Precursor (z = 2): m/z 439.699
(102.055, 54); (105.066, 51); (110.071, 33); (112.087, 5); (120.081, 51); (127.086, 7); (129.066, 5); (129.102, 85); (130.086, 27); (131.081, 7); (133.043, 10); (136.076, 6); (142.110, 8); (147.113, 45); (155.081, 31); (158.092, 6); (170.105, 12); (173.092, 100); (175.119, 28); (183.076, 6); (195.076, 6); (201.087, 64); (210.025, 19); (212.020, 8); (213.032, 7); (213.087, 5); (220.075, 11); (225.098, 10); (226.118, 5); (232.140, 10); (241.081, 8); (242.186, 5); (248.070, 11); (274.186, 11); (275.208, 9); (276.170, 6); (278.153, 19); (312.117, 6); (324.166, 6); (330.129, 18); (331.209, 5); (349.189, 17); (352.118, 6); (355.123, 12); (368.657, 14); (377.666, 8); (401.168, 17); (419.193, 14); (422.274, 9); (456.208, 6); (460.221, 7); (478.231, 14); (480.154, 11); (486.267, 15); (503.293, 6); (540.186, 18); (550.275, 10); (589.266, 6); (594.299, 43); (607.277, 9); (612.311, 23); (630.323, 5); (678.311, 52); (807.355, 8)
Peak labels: [(147.113, "y1 +K"), (278.153, "y2 +M"), (349.189, "y3 +A"), (478.231, "y4 +E"), (607.277, "y5 +E"), (678.311, "y6 +A"), (807.355, "y7 +E"), (201.087, "b2 +AE"), (401.168, "b4 +AE"), (129.102, "y1-H2O"), (130.086, "y1-NH3"), (460.221, "y4-H2O"), (589.266, "y5-H2O"), (183.076, "b2-H2O"), (173.092, "a2"), (312.117, "internal EAE-H2O"), (330.129, "internal EAE"), (102.055, "immonium E")]
Putative peptide: AEAEEAMK
Confidence: confident
Chemical formula: C35H59N9O15S
Calculated monoisotopic mass: 877.3851 Da
Matched intensity: 48%
Backbone bonds with an ion: 7 of 7
Protein: Laminin subunit gamma-2 (LAMC2, Q13753)
Species: Homo sapiens
Order not shown by the fragments: none

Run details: Taxon: Homo sapiens. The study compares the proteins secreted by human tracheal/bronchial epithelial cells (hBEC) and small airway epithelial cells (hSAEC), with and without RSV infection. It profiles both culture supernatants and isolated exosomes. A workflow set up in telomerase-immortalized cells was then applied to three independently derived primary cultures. The digestion used trypsin. The technique used to fragment the peptides was HCD.